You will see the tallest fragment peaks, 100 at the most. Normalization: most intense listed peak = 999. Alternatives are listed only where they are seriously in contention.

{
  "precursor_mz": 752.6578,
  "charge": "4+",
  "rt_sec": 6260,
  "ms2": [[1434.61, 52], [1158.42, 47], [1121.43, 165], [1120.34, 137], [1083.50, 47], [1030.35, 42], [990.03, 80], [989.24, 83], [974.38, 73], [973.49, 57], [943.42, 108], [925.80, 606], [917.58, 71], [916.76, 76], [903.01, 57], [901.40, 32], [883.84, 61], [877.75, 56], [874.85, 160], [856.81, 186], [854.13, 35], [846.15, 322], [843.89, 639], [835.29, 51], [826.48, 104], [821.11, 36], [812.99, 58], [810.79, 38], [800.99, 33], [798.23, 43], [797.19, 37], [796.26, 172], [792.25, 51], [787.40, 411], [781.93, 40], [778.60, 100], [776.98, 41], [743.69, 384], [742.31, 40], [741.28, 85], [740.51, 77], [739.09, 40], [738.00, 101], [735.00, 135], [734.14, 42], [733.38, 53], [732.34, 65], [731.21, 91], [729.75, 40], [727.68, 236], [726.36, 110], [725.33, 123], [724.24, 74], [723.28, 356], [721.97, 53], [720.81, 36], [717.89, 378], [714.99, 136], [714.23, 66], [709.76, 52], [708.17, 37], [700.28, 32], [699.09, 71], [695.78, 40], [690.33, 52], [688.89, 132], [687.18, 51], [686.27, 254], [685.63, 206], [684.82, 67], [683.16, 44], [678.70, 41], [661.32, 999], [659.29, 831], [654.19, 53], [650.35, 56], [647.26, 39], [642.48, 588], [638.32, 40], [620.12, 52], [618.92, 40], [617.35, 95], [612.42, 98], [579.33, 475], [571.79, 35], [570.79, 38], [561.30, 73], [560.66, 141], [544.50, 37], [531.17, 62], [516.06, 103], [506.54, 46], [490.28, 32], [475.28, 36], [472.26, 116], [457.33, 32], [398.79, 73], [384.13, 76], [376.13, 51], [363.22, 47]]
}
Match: [TMT6plex]-GLVLIAFSQYLQQC[Carbamidomethyl]PFDEH[Carbamidomethyl]VK[TMT6plex], toss-up; [TMT6plex]-GLVLIAFSQYLQQC[Carbamidomethyl]PFD[Carbamidomethyl]EHVK[TMT6plex], long shot
Precursor neutral mass: 3006.602 Da
Annotation (top candidate): y1 376.13; y2 475.28; b8^2+ 516.06; y7^2+ 579.33; b4 612.42; y12^3+ 617.35; y8^2+ 659.29; b10^2+ 661.32; b11^2+ 717.89; y9^2+ 723.28; b5 725.33; b6-H2O or y10-H2O^2+ 778.60; y10^2+ 787.40; y11^2+ 843.89; b13^2+ 846.15; y12^2+ or b14^2+ 925.80; b7 943.42

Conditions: Organism(s): Mus musculus. Peptides were generated by digestion with trypsin. Fragmentation mode: CID. Low-resolution MS/MS; allow 0.5 m/z on fragment masses.